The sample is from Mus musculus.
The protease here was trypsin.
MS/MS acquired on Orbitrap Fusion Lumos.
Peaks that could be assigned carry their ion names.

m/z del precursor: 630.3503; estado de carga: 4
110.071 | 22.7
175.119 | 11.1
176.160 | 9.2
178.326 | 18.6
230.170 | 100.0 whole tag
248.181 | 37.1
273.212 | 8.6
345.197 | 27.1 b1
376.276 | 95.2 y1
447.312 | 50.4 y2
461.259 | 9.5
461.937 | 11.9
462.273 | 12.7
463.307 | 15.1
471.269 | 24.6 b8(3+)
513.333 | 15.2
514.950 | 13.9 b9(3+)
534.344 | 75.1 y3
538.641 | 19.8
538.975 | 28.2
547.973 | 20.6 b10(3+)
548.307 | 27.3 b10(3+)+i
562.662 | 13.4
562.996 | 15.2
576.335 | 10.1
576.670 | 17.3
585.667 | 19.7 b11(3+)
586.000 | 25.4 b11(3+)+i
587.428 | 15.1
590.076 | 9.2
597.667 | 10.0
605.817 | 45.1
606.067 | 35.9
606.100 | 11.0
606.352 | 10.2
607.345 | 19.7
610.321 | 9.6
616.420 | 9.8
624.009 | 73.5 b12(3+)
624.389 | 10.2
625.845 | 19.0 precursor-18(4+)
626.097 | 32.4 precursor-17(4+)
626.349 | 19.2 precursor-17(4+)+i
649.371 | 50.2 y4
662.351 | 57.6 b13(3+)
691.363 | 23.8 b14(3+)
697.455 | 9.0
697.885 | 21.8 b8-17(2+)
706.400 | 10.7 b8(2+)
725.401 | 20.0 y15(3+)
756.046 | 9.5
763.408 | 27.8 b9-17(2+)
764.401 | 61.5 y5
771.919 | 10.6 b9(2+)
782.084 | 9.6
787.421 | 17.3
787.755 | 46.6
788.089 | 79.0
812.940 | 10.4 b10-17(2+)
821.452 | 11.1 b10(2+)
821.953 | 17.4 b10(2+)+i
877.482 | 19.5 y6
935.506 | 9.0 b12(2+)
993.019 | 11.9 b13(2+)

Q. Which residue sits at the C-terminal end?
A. Lysine (K)

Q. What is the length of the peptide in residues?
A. Length: 16 residues.

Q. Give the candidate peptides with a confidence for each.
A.
* [+229.1629]-DTPPK[+229.1629]REEMVLDDSAK[+229.1629]: 99%